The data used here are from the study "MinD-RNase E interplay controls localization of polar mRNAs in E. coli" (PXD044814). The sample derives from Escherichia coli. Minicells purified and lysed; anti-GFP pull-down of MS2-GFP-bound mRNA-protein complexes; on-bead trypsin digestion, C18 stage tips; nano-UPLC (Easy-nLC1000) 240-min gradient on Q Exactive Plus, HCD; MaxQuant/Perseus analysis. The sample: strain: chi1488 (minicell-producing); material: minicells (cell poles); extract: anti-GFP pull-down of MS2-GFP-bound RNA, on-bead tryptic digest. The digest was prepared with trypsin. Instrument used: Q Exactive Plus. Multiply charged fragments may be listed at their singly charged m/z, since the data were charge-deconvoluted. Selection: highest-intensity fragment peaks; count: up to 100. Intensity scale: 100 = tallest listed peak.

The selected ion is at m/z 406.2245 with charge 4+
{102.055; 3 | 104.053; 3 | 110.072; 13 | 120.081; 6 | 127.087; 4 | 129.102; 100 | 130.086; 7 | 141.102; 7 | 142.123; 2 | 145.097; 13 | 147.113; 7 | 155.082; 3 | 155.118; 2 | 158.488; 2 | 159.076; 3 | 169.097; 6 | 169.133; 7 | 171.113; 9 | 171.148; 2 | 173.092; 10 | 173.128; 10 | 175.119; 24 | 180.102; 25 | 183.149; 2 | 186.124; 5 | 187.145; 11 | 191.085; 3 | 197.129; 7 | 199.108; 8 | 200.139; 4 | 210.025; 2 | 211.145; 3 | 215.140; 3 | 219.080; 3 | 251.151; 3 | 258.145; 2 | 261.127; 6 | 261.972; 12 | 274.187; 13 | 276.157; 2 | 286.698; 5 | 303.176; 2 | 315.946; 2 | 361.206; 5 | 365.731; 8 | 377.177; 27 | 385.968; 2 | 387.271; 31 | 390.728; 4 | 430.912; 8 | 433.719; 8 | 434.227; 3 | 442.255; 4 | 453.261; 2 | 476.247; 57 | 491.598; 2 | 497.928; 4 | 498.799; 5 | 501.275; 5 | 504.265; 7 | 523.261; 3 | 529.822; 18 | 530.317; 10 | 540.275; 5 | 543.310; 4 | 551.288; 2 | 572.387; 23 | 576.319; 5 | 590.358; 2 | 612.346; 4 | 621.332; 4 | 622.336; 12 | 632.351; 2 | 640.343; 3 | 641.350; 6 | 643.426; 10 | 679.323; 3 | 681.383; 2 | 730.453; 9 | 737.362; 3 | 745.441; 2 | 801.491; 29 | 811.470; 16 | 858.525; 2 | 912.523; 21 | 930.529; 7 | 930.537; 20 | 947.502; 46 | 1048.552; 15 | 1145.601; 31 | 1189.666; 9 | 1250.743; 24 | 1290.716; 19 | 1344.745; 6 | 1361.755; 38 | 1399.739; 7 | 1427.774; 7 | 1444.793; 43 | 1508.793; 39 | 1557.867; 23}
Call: LM(+15.99)ATMKEASAGKLVR 0.99
Modifications: oxidation on M2
Formula: C68H124N20O21S2
Precursor error: -0.1 ppm
Intensity explained: 36%
Cleavages seen: 13 of 14
Protein match: Large ribosomal subunit protein uL10 (rplJ, P0A7J5)
Residues: 139-153
Observed mass: 1620.869 Da
Residues whose order the peaks leave open: G11-K12
Fragment ions: imm(E) at 102.055, imm(M) at 104.053, y_1 at 175.119, b_2-CH4SO at 197.129, b_2 at 261.127, y_2 at 274.187, y_5^2+ at 286.698, y_7^2+ at 365.731, y_3 at 387.271, y_12^3+ at 430.912, y_10^2+ at 529.822, y_5 at 572.387, y_6 at 643.426, y_13^2+ at 681.383, y_7 at 730.453, y_8 at 801.491, y_9-H2O at 912.523, y_9 at 930.537, y_11 at 1189.666, y_12 at 1290.716, y_13 at 1361.755, y_14-CH4SO at 1444.793, y_14 at 1508.793